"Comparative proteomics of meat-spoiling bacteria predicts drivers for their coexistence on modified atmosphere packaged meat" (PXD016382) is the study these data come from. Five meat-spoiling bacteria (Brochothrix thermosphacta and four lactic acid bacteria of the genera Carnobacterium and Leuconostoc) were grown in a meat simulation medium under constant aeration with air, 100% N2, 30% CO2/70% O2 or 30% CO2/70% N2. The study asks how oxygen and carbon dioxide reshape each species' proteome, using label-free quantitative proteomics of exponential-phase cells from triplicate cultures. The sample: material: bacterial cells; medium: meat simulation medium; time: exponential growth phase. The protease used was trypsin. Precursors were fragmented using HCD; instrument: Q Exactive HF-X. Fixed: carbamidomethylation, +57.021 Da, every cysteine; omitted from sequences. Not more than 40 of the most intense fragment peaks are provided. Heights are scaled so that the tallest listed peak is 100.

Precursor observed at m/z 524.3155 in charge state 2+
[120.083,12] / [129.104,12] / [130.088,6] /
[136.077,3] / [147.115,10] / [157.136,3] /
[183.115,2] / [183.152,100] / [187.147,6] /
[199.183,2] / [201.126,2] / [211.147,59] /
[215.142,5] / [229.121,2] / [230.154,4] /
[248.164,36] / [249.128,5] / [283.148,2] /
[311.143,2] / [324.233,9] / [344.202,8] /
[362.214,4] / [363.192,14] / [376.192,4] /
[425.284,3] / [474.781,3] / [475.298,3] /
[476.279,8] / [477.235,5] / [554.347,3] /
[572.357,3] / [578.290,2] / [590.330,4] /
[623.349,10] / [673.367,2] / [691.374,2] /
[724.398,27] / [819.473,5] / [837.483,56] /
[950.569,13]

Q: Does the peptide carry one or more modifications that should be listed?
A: Negative.

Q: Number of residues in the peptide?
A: Residue count: 9.

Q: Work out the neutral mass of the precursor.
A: The expression (m/z − 1.00728) × 2 evaluates to 1046.616 Da.

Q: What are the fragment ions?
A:
| m/z | ion |
|---|---|
| 120.083 | immonium F |
| 129.104 | y1-H2O |
| 130.088 | y1-NH3 |
| 147.115 | y1 |
| 183.152 | a2 |
| 187.147 | internal IT-CO |
| 201.126 | internal ID-CO |
| 211.147 | b2 |
| 215.142 | internal IT |
| 229.121 | internal ID |
| 230.154 | y2-H2O |
| 248.164 | y2 |
| 249.128 | internal TF |
| 324.233 | b3 |
| 344.202 | internal ITF-H2O |
| 362.214 | internal ITF |
| 363.192 | y3 |
| 376.192 | internal FID |
| 425.284 | b4 |
| 475.298 | internal IITF |
| 476.279 | y4 |
| 554.347 | b5-H2O |
| 572.357 | b5 |
| 623.349 | y5 |
| 724.398 | y6 |
| 819.473 | y7-H2O |
| 837.483 | y7 |
| 950.569 | y8 |

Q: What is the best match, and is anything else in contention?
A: PIITFIDTK (confidence 99%)

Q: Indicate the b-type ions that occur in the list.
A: b2, b3, b4 and b5.